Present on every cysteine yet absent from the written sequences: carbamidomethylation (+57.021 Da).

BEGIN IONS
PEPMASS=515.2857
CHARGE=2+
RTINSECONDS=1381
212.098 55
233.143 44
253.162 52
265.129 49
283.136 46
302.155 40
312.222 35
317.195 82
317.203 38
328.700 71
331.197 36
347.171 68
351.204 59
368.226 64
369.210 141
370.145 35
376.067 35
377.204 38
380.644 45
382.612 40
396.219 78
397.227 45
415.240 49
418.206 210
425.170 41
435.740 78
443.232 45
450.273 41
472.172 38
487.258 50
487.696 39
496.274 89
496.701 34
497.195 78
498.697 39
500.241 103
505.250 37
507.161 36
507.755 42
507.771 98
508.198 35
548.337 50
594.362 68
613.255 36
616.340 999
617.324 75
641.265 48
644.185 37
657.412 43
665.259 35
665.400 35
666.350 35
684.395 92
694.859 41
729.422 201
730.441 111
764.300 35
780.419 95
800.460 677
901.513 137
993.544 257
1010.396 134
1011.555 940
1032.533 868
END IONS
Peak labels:
347.17	y3
418.21	y4
616.34	y6
729.42	y7
800.46	y8
901.51	y9
500.24	y5-NH3
283.14	b3-H2O
396.22	b4-H2O
496.27	b5-NH3
594.36	b6-H2O
665.40	b7-H2O
780.42	b8-H2O
Peptide: QTAIVVADGR 0.99
Modifications: none
Calculated mass: 1028.5615 Da
Precursor mass error: -4.5 ppm
Bonds covered: 6 of 9
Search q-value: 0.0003
From protein: Trypsin-like peptidase (CCNA_00135, A0A0H3C3U5)
Measured neutral mass: 1028.557 Da
Order taken from the database: D8-R10

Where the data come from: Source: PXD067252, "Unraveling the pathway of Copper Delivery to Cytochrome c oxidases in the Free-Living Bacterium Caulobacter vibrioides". This one is from Caulobacter vibrioides NA1000. Sample conditions: strain: NA1000; material: whole cells. The digesting enzyme was trypsin. What were the spectra measured on? timsTOF Pro.